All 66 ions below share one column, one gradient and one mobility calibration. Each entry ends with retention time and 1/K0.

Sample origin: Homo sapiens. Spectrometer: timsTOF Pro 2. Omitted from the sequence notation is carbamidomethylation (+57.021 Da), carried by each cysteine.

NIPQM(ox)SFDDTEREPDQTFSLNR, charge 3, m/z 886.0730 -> 1/K0 0.926, RT 49.3 min
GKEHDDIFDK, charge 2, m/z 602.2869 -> 1/K0 0.869, RT 10.2 min
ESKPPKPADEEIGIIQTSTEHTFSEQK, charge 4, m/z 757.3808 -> 1/K0 0.991, RT 48.0 min
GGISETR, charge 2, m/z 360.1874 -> 1/K0 0.692, RT 1.6 min
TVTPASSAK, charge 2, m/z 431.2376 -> 1/K0 0.751, RT 3.9 min
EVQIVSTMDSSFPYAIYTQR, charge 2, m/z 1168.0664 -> 1/K0 1.205, RT 73.4 min
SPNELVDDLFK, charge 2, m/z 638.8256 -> 1/K0 0.927, RT 64.2 min
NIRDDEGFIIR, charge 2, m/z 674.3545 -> 1/K0 0.961, RT 40.0 min
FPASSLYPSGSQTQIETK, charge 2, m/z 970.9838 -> 1/K0 1.115, RT 46.9 min
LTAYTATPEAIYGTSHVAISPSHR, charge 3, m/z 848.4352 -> 1/K0 1.089, RT 48.1 min
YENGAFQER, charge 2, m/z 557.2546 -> 1/K0 0.848, RT 13.7 min
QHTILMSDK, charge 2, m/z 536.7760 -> 1/K0 0.838, RT 11.9 min
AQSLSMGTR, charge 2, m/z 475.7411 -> 1/K0 0.783, RT 12.5 min
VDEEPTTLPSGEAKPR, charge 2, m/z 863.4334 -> 1/K0 1.026, RT 23.1 min
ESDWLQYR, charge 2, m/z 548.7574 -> 1/K0 0.825, RT 40.7 min
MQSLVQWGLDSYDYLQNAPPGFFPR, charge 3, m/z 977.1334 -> 1/K0 0.986, RT 100.8 min
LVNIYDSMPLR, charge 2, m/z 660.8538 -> 1/K0 0.914, RT 58.7 min
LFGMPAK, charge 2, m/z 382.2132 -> 1/K0 0.707, RT 34.9 min
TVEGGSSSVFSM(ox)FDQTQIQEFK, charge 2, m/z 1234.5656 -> 1/K0 1.222, RT 65.2 min
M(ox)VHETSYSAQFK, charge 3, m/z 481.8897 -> 1/K0 0.748, RT 16.1 min
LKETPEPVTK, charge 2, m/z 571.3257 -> 1/K0 0.866, RT 9.7 min
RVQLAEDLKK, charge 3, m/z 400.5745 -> 1/K0 0.702, RT 12.8 min
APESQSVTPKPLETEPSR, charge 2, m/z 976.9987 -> 1/K0 1.133, RT 25.0 min
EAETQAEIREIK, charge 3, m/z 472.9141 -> 1/K0 0.770, RT 22.9 min
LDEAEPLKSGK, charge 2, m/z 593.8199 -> 1/K0 0.882, RT 80.5 min
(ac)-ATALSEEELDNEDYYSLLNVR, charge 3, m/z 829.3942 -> 1/K0 0.993, RT 87.3 min
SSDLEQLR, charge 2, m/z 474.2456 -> 1/K0 0.789, RT 19.6 min
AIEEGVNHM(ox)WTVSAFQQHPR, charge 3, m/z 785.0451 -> 1/K0 0.971, RT 42.7 min
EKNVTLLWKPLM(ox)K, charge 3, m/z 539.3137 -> 1/K0 0.801, RT 51.2 min
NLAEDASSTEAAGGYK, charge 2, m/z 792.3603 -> 1/K0 0.969, RT 28.0 min
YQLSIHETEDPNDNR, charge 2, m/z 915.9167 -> 1/K0 1.051, RT 29.2 min
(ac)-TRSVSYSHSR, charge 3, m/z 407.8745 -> 1/K0 0.694, RT 6.8 min
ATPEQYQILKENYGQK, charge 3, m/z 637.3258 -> 1/K0 0.844, RT 35.2 min
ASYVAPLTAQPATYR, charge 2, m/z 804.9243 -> 1/K0 1.013, RT 43.5 min
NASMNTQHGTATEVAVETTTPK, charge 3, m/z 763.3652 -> 1/K0 0.993, RT 26.2 min
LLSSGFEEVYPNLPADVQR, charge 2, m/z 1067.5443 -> 1/K0 1.133, RT 65.7 min
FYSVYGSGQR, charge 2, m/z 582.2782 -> 1/K0 0.860, RT 27.5 min
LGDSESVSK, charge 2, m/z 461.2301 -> 1/K0 0.756, RT 7.2 min
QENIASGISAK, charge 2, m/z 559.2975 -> 1/K0 0.863, RT 19.3 min
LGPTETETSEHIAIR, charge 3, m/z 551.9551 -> 1/K0 0.820, RT 32.6 min
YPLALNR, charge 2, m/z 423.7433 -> 1/K0 0.749, RT 29.5 min
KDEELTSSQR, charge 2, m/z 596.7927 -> 1/K0 0.850, RT 3.6 min
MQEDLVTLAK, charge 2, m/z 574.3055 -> 1/K0 0.896, RT 41.5 min
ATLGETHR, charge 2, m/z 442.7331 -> 1/K0 0.766, RT 0.3 min
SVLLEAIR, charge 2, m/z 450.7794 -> 1/K0 0.788, RT 44.4 min
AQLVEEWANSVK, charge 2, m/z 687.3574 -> 1/K0 0.969, RT 50.8 min
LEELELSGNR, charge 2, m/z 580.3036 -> 1/K0 0.855, RT 33.6 min
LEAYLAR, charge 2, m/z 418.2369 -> 1/K0 0.757, RT 23.8 min
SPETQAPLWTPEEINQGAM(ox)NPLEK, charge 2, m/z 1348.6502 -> 1/K0 1.271, RT 63.6 min
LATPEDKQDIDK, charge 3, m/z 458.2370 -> 1/K0 0.729, RT 14.0 min
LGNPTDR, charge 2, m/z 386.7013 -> 1/K0 0.706, RT 6.6 min
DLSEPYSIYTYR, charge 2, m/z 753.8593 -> 1/K0 0.991, RT 55.3 min
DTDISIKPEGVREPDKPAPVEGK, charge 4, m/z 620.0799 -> 1/K0 0.893, RT 33.4 min
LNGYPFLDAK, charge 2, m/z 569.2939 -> 1/K0 0.837, RT 53.4 min
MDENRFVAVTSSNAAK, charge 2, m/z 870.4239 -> 1/K0 1.042, RT 29.8 min
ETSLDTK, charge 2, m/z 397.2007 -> 1/K0 0.717, RT 2.3 min
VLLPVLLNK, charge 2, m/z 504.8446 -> 1/K0 0.816, RT 61.4 min
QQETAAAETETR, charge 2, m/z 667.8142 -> 1/K0 0.917, RT 7.6 min
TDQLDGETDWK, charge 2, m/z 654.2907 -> 1/K0 0.891, RT 31.0 min
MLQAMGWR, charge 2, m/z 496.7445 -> 1/K0 0.795, RT 41.3 min
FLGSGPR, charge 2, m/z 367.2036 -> 1/K0 0.710, RT 13.6 min
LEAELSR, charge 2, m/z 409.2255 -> 1/K0 0.729, RT 14.6 min
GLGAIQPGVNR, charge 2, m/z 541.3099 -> 1/K0 0.827, RT 27.5 min
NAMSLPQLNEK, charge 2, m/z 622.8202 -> 1/K0 0.891, RT 41.0 min
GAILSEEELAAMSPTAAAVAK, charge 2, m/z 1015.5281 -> 1/K0 1.175, RT 65.5 min
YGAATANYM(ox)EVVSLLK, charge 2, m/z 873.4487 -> 1/K0 1.094, RT 65.6 min